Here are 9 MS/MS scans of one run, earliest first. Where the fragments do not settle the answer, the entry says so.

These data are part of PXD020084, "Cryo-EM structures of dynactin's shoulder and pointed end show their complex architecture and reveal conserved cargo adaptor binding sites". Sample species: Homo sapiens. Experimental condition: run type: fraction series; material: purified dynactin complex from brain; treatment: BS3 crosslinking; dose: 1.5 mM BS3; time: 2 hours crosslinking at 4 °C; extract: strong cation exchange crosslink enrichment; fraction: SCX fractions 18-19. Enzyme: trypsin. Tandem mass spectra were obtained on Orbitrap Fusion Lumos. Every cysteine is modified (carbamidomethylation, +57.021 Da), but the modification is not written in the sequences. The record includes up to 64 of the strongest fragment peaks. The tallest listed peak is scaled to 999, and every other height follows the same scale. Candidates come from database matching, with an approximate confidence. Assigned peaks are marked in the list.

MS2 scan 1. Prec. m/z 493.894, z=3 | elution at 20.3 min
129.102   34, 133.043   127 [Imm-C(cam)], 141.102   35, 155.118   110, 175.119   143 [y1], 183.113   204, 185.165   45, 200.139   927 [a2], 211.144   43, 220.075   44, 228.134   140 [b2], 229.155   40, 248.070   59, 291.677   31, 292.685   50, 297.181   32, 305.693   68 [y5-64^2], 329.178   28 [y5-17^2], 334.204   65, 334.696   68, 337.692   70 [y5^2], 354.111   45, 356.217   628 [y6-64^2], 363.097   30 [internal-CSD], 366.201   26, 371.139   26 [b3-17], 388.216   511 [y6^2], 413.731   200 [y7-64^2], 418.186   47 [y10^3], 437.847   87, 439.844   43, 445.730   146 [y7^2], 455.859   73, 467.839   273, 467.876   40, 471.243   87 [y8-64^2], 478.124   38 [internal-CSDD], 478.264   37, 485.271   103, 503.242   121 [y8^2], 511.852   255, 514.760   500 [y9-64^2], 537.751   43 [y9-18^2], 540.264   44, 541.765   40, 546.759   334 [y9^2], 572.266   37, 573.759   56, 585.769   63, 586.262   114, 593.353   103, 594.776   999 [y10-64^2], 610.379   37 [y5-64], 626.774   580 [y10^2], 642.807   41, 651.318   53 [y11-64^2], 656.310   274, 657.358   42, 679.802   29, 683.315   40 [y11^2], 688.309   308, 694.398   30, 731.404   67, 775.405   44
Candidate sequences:
1. NLCSDDTPM(ox)VRR, 99%
Protein's organism: Homo sapiens

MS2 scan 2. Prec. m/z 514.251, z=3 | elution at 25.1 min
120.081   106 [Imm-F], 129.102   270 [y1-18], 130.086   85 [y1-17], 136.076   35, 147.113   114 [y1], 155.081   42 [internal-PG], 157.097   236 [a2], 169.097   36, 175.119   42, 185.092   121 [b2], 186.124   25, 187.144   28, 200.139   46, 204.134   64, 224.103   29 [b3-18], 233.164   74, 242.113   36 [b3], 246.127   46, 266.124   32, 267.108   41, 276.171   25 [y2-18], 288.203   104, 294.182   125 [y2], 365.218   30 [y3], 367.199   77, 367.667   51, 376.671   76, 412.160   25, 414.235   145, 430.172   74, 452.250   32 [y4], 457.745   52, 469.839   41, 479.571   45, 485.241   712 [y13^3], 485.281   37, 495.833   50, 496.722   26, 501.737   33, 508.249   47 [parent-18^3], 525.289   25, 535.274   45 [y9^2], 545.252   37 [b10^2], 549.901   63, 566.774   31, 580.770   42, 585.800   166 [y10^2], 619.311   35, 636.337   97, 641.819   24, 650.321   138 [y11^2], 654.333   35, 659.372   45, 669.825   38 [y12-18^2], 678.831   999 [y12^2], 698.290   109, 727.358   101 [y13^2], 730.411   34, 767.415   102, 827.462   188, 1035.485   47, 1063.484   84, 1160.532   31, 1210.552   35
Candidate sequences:
1. SPGETFRGEQSAFK, 99%
Protein's organism: Homo sapiens

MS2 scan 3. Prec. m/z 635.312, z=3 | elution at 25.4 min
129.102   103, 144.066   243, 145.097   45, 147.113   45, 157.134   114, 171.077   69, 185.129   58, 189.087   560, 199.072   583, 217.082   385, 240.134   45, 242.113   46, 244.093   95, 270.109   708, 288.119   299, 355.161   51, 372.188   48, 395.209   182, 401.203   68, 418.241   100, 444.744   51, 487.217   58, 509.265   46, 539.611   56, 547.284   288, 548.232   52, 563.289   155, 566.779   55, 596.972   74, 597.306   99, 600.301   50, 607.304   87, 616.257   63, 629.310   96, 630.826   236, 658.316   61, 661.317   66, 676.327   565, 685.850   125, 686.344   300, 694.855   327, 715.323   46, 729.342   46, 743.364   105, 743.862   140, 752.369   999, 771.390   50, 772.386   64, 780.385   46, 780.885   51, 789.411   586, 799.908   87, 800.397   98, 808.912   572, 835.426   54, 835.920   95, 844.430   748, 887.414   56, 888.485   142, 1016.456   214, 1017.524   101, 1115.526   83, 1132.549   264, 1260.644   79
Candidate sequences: no confident match

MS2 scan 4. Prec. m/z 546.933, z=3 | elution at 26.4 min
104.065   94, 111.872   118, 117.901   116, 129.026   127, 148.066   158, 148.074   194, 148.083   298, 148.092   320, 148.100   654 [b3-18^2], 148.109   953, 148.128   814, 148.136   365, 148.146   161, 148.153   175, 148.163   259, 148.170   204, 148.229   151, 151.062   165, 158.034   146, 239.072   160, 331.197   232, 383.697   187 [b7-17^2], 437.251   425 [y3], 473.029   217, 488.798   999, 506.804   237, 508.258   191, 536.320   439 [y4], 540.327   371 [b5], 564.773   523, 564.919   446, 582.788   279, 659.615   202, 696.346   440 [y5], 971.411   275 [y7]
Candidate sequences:
1. VRGLNQDCCVVYR, 90%
Protein's organism: Homo sapiens

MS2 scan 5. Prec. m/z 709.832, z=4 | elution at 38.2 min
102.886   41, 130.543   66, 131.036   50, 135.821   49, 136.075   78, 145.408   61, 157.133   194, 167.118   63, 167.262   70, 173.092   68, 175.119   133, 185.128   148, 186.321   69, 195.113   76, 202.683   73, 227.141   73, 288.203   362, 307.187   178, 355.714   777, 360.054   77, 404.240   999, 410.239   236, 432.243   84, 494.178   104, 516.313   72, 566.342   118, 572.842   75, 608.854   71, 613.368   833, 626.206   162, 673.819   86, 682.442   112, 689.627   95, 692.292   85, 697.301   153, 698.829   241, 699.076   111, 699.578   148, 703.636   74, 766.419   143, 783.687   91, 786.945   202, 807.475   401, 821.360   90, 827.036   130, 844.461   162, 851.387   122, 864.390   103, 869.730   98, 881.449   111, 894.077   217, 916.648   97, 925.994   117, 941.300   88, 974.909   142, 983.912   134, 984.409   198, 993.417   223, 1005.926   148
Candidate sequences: no confident match

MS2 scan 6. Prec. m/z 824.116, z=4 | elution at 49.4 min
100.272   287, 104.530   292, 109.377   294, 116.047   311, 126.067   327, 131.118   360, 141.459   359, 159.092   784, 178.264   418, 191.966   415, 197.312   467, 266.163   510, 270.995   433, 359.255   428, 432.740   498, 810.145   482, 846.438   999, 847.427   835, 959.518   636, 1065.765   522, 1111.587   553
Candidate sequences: none found

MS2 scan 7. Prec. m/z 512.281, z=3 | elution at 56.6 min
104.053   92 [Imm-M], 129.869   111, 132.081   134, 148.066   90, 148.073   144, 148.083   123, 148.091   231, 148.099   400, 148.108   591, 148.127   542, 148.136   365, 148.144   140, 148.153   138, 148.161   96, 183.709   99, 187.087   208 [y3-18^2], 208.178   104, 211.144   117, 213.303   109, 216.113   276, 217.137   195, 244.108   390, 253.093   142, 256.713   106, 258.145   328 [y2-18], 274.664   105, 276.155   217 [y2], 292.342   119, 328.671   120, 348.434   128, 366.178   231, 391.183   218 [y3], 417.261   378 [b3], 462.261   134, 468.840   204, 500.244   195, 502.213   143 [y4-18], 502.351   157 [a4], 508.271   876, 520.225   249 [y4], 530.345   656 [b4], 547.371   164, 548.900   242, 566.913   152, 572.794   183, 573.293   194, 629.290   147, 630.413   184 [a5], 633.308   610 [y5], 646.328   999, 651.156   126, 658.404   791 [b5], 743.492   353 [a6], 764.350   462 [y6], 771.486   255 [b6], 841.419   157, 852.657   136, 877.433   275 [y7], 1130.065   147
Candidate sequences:
1. RLFLQLMLEDEK, 99%
Protein's organism: Homo sapiens

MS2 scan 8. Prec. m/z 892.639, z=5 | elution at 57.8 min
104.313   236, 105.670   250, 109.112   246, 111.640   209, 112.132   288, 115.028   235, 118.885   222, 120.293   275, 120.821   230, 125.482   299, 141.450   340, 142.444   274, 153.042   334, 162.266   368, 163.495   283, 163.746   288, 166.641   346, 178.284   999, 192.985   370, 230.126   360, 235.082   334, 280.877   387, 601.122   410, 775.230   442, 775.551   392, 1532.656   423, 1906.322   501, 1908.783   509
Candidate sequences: no reliable match

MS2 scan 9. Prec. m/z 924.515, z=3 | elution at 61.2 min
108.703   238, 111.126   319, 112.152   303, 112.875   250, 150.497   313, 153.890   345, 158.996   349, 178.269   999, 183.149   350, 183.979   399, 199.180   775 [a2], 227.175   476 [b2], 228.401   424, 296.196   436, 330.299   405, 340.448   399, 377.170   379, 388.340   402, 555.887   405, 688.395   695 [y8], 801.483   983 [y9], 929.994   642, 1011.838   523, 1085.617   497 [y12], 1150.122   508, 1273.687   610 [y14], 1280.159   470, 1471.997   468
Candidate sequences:
1. ILESDRKEPLFGISTGNLITGLAAGAK, 60%